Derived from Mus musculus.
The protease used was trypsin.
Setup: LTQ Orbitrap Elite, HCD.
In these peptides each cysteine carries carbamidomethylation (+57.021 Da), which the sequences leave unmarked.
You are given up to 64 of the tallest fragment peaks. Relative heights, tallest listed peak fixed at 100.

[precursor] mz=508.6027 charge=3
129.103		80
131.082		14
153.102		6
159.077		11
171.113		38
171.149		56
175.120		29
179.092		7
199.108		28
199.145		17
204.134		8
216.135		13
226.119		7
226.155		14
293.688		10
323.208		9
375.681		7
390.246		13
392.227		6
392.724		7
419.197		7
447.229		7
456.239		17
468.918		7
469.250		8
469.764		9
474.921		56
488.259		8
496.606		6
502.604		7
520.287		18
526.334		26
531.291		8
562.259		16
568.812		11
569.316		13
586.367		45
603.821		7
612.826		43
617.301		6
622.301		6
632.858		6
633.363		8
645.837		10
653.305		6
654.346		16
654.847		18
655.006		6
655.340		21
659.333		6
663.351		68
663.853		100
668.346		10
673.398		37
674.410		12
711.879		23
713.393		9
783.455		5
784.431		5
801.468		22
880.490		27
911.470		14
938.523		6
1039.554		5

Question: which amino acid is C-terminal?
R = arginine.

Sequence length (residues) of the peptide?
It contains 14 residues.

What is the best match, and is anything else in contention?
TPTGQTHQSPVSKR
Match confidence: 99%

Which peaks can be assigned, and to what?
663.853: y12++ iso1, 663.351: y12++, 474.921: y13+++, 586.367: y5, 612.826: y11++, 171.113: a2, 673.398: y6, 175.120: y1, 199.108: b2, 711.879: y13++, 801.468: y7, 520.287: y9++, 654.847: y12-H2O++ iso1, 654.346: y12-H2O++, 131.082: internal TG-CO, 216.135: internal SK, 390.246: y3, 159.077: internal TG, 293.688: y5++, 469.764: y8++, 392.724: y7-NH3++, 603.821: y11-H2O++, 502.604: precursor-H2O+++, 622.301: internal PTGQTH, 392.227: y7-H2O++, 938.523: y8, 784.431: y7-NH3, 1039.554: y9, 783.455: y7-H2O